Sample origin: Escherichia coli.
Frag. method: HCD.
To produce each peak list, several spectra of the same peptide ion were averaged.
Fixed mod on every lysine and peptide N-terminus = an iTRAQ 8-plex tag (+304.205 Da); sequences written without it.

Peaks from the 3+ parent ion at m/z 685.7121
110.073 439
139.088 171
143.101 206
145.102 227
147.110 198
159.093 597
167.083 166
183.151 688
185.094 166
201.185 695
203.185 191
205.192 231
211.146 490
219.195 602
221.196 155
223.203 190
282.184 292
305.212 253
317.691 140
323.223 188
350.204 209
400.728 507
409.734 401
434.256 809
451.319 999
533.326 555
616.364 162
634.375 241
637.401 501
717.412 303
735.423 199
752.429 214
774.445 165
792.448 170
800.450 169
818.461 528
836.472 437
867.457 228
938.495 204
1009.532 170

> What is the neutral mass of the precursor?
2054.114 Da, calculated as (m/z − 1.00728) × 3.

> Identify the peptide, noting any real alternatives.
EVTTTPLAADDWK [very strong]

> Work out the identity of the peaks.
y(1) +K (451.319), y(2) +W (637.401), y(3) +D (752.429), y(4) +D (867.457), y(5) +A (938.495), y(6) +A (1009.532), b(1) +E (434.256), b(2) +V (533.326), b(3) +T (634.375), b(4) +T (735.423), b(5) +T (836.472), b(3)-H2O (616.364), b(4)-H2O (717.412), b(5)-H2O (818.461), int PL-CO (183.151), int PL (211.146), int PLA (282.184), Imm-W (159.093), intact tag (305.212)

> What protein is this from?
Adenylosuccinate synthetase (purA, P0A7D4), residues 355 to 367.

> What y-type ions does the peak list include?
y1, y2, y3, y4, y5 and y6.

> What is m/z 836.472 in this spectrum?
For m/z 836.472, the assignment is b(5): the first 5 residues (EVTTT), charge 1+.

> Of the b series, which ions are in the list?
b1, b2, b3, b4 and b5.